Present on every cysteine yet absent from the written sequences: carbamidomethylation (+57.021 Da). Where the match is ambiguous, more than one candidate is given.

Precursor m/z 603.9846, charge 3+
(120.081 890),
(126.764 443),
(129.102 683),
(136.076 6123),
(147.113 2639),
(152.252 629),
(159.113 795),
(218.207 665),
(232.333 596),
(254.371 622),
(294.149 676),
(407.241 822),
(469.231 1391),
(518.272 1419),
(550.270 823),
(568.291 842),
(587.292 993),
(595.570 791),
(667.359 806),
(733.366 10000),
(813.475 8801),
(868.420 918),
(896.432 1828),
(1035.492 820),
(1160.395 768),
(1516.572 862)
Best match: RFDVSQYTPEEIVVK
Chance of being right: 0.90
Chemical formula: C82H128N20O26; Precursor mass error: +0.6 ppm; Explained intensity: 78%; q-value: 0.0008; Neutral mass: 1808.932 Da; Order not fixed by the main ion series: R1-V4, S5-Q6, P9-V14
Fragment matches: {"b6": 733.366, "y7": 813.475, "imm(Y)": 136.076, "y1": 147.113, "b7": 896.432, "b4": 518.272, "int(PEEI)": 469.231, "b5-H2O": 587.292, "imm(F)": 120.081, "y7 2+": 407.241, "y1-H2O": 129.102, "b5-H2O 2+": 294.149}

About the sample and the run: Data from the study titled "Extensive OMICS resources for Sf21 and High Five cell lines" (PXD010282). Species in the dataset: Spodoptera frugiperda and Trichoplusia ni. Recorded for this sample: strain: High Five; material: cells; extract: tryptic peptides, high pH reversed-phase prefractionated; method: MaxQuant Andromeda peak list, HCD FTMS. Protease: trypsin. Peaks come from MaxQuant's processed lists, in which most multiply charged fragments are given as 1+.